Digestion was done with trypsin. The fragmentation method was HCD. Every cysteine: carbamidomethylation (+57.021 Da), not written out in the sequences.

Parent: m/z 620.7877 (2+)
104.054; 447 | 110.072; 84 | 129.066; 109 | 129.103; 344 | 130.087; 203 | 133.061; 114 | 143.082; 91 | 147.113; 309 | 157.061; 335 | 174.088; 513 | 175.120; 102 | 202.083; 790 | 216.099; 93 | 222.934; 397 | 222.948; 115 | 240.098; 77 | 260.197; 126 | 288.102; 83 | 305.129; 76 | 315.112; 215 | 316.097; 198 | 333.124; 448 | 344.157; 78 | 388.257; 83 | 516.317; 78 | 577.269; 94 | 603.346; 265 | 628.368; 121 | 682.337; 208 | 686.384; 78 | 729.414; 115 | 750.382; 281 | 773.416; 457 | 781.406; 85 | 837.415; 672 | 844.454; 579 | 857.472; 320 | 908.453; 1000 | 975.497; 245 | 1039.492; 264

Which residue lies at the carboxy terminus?
Lysine, symbol K.

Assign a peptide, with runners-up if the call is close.
  NSMASM[+15.9949]SQQLK	high

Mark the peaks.
147.113 (y1 +K), 260.197 (y2 +L), 388.257 (y3 +Q), 516.317 (y4 +Q), 603.346 (y5 +S), 750.382 (y6 +M[+15.9949]), 837.415 (y7 +S), 908.453 (y8 +A), 1039.492 (y9 +M), 202.083 (b2 +NS), 333.124 (b3 +M), 129.103 (y1-H2O), 130.087 (y1-NH3), 686.384 (y6-CH4SO), 773.416 (y7-CH4SO), 844.454 (y8-CH4SO), 975.497 (y9-CH4SO), 315.112 (b3-H2O), 316.097 (b3-NH3), 174.088 (a2), 305.129 (a3), 216.099 (int(SQ)), 344.157 (int(SQQ)), 104.054 (Imm-M)

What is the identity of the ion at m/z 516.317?
The ion y4 accounts for m/z 516.317: the last 4 residues (QQLK), charge 1+.